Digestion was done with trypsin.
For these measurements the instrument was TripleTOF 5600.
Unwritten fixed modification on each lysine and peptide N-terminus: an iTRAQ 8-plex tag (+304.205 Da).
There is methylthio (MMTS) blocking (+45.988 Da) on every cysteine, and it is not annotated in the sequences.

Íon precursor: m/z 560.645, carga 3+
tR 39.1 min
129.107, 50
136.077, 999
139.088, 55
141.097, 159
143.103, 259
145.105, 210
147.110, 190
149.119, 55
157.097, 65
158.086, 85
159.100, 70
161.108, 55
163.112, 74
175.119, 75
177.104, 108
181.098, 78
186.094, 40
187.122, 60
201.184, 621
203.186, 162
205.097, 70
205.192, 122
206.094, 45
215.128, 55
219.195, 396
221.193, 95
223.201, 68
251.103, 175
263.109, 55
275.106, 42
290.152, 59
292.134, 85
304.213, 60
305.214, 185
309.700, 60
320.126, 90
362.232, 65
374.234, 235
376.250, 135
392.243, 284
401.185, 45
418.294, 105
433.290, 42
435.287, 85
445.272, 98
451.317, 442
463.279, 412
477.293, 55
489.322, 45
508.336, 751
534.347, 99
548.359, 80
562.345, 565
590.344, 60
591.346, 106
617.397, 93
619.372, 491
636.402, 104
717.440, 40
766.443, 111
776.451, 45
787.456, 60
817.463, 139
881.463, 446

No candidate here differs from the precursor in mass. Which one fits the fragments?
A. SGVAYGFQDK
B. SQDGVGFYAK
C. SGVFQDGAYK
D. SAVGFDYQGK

D - SAVGFDYQGK.

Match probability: 99%
Fragment ions:
ion	m/z
y1	451.317
y2	508.336
y3	636.402
b1	392.243
b2	463.279
b3	562.345
b4	619.372
b5	766.443
b6	881.463
b2-H2O	445.272
a2	435.287
a3	534.347
internal VG	157.097
internal GF	205.097
Imm-Y	136.077